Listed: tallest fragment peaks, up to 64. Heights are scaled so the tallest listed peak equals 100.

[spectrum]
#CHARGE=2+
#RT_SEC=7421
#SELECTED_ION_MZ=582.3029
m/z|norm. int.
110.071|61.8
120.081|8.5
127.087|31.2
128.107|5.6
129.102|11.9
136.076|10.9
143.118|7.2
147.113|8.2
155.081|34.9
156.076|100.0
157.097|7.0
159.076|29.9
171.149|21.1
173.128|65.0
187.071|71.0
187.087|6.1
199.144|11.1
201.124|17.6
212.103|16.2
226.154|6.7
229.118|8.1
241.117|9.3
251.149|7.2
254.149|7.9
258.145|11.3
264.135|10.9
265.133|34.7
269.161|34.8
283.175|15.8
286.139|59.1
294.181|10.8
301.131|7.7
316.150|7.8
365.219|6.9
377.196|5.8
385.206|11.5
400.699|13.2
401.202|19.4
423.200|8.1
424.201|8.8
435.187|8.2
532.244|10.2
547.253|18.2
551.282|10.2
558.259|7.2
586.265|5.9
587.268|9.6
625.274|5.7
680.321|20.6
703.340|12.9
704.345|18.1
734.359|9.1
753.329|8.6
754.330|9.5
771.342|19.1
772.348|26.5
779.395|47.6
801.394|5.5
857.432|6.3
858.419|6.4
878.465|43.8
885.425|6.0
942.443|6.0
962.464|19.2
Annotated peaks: imm(F) 120.081, y1-H2O 129.102, y1 147.113, a2 159.076, b2 187.071, a3 258.145, b3 286.139, y2 294.181, y3 365.219, b4 385.206, y5 551.282, y6 680.321, y7 779.395, y8 878.465
Candidates, best first:
1. DAVVVEADAFK | 99%
Modified residues: none
Chemical formula: C52H82N12O18
Theoretical neutral mass: 1162.5870 Da
Mass error: +3.6 ppm
Cleavages seen: 8 of 10
Species: Physcomitrium patens
Stretches of unproven order: D1-A2, A7-D8

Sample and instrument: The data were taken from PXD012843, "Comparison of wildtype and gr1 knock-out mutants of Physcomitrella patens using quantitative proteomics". In terms of species, the sample is from Physcomitrium patens. Conditions of this sample: material: protonema; treatment: low light; mixed genotypes: wild type background (plastid roGFP2 sensor line) and gr1 knockout. enzyme=trypsin. For these measurements the instrument was Q Exactive and fragmentation was done by HCD.